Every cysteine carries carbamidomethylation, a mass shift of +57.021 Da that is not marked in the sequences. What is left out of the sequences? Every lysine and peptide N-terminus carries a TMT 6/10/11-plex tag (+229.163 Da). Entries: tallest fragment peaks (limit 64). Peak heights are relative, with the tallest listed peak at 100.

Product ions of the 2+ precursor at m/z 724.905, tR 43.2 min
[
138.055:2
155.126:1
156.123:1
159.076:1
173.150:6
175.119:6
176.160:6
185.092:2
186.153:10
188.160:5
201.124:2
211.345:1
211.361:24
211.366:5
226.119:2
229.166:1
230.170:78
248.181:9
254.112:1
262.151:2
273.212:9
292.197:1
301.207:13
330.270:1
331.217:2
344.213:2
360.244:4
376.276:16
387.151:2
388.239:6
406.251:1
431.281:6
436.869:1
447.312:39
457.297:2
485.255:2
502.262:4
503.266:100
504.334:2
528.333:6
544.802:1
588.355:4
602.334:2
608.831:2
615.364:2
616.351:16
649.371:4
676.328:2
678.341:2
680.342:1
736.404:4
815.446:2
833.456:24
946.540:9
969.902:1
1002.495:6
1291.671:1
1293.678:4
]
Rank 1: ASDIPSSDAK
Estimated confidence: high, 99%
Also possible: -
PTMs: only the fixed ones; Formula: C56[13C]8H107N13[15N]2O22; Theoretical neutral mass: 1447.7924 Da; Explained intensity: 72%; Bonds covered: 8 of 9; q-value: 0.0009; Observed mass: 1447.795 Da
Peak annotations:
[
138.055:2 [?]
155.126:1 [?]
156.123:1 [?]
159.076:1 [?]
173.150:6 [?]
175.119:6 [?]
176.160:6 [?]
185.092:2 [int PS]
186.153:10 [?]
188.160:5 [?]
201.124:2 [?]
211.345:1 [?]
211.361:24 [?]
211.366:5 [?]
226.119:2 [?]
229.166:1 [?]
230.170:78 [cleaved tag]
248.181:9 [?]
254.112:1 [?]
262.151:2 [?]
273.212:9 [a1]
292.197:1 [?]
301.207:13 [b1]
330.270:1 [?]
331.217:2 [?]
344.213:2 [?]
360.244:4 [a2]
376.276:16 [y1]
387.151:2 [int PSSD]
388.239:6 [b2]
406.251:1 [?]
431.281:6 [?]
436.869:1 [?]
447.312:39 [y2]
457.297:2 [?]
485.255:2 [b3-H2O]
502.262:4 [?]
503.266:100 [b3]
504.334:2 [?]
528.333:6 [?]
544.802:1 [?]
588.355:4 [a4]
602.334:2 [?]
608.831:2 [?]
615.364:2 [?]
616.351:16 [b4]
649.371:4 [y4]
676.328:2 [?]
678.341:2 [?]
680.342:1 [?]
736.404:4 [y5]
815.446:2 [y6-H2O]
833.456:24 [y6]
946.540:9 [y7]
969.902:1 [?]
1002.495:6 [b8]
1291.671:1 [?]
1293.678:4 [?]
]

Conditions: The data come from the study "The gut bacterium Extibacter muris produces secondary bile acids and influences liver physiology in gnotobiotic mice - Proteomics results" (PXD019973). Species of origin: Mus musculus. Sample conditions: material: liver. Enzymatic digestion was performed using trypsin. MS used: Q Exactive HF.